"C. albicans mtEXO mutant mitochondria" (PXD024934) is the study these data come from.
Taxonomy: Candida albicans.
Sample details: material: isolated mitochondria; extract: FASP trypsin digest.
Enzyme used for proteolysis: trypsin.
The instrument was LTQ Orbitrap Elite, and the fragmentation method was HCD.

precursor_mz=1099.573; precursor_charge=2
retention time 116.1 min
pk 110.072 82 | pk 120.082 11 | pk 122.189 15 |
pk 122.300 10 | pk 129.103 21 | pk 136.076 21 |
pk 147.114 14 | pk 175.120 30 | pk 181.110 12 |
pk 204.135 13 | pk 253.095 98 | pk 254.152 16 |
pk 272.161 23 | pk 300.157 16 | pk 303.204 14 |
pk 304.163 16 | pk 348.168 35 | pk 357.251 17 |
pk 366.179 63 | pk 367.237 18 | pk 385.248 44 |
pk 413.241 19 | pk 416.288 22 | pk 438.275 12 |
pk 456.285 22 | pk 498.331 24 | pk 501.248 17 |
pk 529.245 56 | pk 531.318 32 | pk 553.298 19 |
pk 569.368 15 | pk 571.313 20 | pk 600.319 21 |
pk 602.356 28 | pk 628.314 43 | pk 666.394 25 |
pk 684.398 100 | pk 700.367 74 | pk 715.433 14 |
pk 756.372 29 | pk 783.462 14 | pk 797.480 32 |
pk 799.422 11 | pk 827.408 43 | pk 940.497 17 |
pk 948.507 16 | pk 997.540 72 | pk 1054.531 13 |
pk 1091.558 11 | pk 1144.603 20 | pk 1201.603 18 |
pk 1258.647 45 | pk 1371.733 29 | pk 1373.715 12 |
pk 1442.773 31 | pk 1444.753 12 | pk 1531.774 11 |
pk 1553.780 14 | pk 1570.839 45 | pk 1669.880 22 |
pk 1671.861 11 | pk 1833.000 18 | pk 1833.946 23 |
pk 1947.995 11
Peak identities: 175.120 [y1 +R] | 304.163 [y2 +E] | 700.367 [y6] | 997.540 [y9 +PTV] | 1144.603 [y10 +F] | 1258.647 [y11 +N] | 1371.733 [y12 +I] | 1442.773 [y13 +A] | 1570.839 [y14 +Q] | 1669.880 [y15 +V] | 253.095 [b2 +HD] | 366.179 [b3 +I] | 529.245 [b4 +Y] | 628.314 [b5 +V] | 756.372 [b6 +Q] | 827.408 [b7 +A] | 940.497 [b8 +I] | 1054.531 [b9 +N] | 1201.603 [b10 +F] | 348.168 [b3-H2O] | 501.248 [a4] | 600.319 [a5] | 300.157 [int(IGE)] | 367.237 [int(VPIG)] | 110.072 [immonium H] | 120.082 [immonium F] | 136.076 [immonium Y]
Ranked matches:
1. HDIYVQAINFPTVPIGEER | 99%
Calculated monoisotopic mass: 2197.1168 Da; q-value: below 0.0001; From protein: 5-aminolevulinate synthase, mitochondrial (HEM1, O94069); Measured neutral mass: 2197.131 Da